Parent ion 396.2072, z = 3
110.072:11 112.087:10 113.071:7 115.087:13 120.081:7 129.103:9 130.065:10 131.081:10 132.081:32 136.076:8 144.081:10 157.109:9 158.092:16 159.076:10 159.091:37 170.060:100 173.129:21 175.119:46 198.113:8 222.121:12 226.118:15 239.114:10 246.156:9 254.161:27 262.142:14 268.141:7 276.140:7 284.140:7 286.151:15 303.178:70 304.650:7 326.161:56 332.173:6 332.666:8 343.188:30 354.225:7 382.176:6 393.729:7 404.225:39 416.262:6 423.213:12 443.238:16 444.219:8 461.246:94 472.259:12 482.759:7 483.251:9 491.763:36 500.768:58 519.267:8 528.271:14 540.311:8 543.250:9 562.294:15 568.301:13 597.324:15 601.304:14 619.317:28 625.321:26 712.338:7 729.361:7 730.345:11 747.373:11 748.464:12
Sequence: WRPQGTGTGAR - high
Elemental formula: C50H79N19O15 | Mass error: -0.4 ppm | Explained intensity: 66% | Bonds covered: 10 of 10 | Neutral mass: 1185.600 Da
Assignments:
110.072 11 none
112.087 10 Imm-R-NH3
113.071 7 none
115.087 13 none
120.081 7 none
129.103 9 none
130.065 10 none
131.081 10 int. GT-CO
132.081 32 none
136.076 8 none
144.081 10 none
157.109 9 y1-H2O
158.092 16 y1-NH3
159.076 10 int. GT
159.091 37 Imm-W
170.060 100 none
173.129 21 none
175.119 46 y1
198.113 8 none
222.121 12 y5-H2O^2
226.118 15 int. PQ
239.114 10 none
246.156 9 y2
254.161 27 int. RP
262.142 14 none
268.141 7 none
276.140 7 b4-NH3^2
284.140 7 none
286.151 15 y3-NH3
303.178 70 y3
304.650 7 b5-NH3^2
326.161 56 b2-NH3
332.173 6 none
332.666 8 none
343.188 30 b2
354.225 7 none
382.176 6 none
393.729 7 none
404.225 39 y4
416.262 6 none
423.213 12 b3-NH3
443.238 16 y5-H2O
444.219 8 y5-NH3
461.246 94 y5
472.259 12 none
482.759 7 none
483.251 9 none
491.763 36 y10-H2O^2
500.768 58 y10^2
519.267 8 none
528.271 14 none
540.311 8 none
543.250 9 none
562.294 15 y6
568.301 13 b4
597.324 15 a5
601.304 14 y7-H2O
619.317 28 y7
625.321 26 b5
712.338 7 none
729.361 7 y8-H2O
730.345 11 y8-NH3
747.373 11 y8
748.464 12 none

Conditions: Sample conditions: run type: standard. The fragmentation method was HCD. Sample: chemically synthesised peptides.